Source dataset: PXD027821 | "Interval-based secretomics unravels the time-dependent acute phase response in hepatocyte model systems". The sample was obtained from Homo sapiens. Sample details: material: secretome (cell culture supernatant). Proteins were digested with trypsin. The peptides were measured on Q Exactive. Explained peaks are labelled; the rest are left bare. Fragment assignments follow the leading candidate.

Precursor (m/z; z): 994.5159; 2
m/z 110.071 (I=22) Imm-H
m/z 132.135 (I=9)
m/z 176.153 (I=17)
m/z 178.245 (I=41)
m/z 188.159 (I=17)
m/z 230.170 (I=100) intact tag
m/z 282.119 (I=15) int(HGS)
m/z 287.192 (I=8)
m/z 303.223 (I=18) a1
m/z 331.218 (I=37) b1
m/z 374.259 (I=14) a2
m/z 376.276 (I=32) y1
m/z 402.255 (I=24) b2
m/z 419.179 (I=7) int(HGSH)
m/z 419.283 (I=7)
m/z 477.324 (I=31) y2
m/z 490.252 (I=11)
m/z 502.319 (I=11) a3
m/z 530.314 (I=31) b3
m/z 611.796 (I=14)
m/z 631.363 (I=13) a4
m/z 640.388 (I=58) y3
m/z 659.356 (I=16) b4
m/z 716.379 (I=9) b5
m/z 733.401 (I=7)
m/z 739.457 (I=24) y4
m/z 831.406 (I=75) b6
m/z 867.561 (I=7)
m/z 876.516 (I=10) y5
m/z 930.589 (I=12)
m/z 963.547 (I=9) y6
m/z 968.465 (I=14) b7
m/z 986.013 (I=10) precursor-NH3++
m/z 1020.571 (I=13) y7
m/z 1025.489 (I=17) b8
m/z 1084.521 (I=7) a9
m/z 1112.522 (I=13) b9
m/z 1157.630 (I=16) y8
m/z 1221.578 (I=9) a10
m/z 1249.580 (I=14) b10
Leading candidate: [TMT6plex]-TAQEGDHGSHVYTK[TMT6plex] (near certain)
Matched intensity: 82%
Bonds covered: 13 of 13
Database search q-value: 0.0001
Organism: Homo sapiens